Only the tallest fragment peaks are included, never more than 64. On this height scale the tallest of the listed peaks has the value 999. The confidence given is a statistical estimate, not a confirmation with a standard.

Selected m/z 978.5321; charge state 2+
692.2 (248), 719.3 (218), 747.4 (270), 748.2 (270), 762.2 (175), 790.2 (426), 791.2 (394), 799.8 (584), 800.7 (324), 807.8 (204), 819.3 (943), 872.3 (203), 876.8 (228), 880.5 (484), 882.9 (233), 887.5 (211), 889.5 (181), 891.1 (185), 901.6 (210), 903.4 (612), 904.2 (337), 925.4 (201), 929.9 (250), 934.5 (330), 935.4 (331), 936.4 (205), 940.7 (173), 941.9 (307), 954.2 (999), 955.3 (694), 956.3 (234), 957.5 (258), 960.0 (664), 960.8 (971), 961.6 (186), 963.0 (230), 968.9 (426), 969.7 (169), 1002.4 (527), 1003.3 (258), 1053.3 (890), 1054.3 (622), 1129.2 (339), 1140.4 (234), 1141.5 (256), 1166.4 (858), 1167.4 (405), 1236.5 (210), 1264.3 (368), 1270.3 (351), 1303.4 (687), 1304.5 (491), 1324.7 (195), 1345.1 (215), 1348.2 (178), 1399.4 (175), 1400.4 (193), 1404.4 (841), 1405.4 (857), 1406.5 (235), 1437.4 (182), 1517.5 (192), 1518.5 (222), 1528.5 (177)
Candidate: PVNQITHLVYVTSSEIR (high)
Share of listed intensity explained: 49%
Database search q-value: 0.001
Organism: Ceratopteris richardii
Precursor neutral mass: 1955.050 Da
Stretches of unproven order: N3-Q4, T12-R17
Peak labels: y8 954.2 | y9 1053.3 | y10 1166.4 | y12 13C 1405.4 | y12 1404.4 | y8 13C 955.3 | y11 1303.4 | y9 13C 1054.3 | b8 903.4 | b9 1002.4 | y11 13C 1304.5 | y15²⁺ 880.5 | b7 790.2 | y10 13C 1167.4 | y7 791.2 | b8 13C 904.2 | b9 13C 1003.3 | y16²⁺ 929.9 | y6 692.2 | y13 13C 1518.5 | a11 1236.5 | y13 1517.5 | a7 762.2

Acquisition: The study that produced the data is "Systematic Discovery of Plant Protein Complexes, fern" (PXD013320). The sample analysed here came from Ceratopteris richardii. The sample: run type: fraction series; material: frond extract; extract: native extract, size exclusion chromatography. Digestion protease: trypsin. Source instrument: Orbitrap Fusion. Fragment m/z values are accurate only to about 0.5.